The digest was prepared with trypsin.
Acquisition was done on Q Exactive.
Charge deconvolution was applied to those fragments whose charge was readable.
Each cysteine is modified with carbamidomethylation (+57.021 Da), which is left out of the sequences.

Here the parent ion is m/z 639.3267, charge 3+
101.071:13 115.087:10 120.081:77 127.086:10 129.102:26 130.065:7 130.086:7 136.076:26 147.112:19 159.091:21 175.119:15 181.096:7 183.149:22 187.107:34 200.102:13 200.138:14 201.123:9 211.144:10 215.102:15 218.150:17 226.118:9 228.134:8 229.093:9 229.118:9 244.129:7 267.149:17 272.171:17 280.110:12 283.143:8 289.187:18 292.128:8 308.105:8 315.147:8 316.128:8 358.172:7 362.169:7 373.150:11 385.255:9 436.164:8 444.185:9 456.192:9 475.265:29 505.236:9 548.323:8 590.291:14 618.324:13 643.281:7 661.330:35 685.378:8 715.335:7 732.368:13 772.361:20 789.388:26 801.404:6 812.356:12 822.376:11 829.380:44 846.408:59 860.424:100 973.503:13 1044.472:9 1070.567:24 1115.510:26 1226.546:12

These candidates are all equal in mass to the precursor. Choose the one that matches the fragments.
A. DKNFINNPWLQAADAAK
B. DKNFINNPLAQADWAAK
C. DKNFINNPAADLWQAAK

Answer: B

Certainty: confident, 99%
Annotation: [(101.071, "immonium Q"), (120.081, "immonium F"), (129.102, "y1-H2O"), (130.086, "y1-NH3"), (147.112, "y1"), (159.091, "immonium W"), (183.149, "int PL-CO"), (200.102, "int AQ"), (200.138, "y2-H2O"), (201.123, "y2-NH3"), (211.144, "int PL"), (218.150, "y2"), (226.118, "b2-H2O"), (228.134, "int IN"), (229.093, "int NN"), (244.129, "b2"), (289.187, "y3"), (358.172, "b3"), (373.150, "int ADW"), (444.185, "int ADWA"), (475.265, "y4"), (505.236, "b4"), (590.291, "y5"), (618.324, "b5"), (661.330, "y6"), (715.335, "b6-NH3"), (732.368, "b6"), (772.361, "y7-NH3"), (789.388, "y7"), (829.380, "b7-NH3"), (846.408, "b7"), (860.424, "y8"), (973.503, "y9"), (1070.567, "y10")]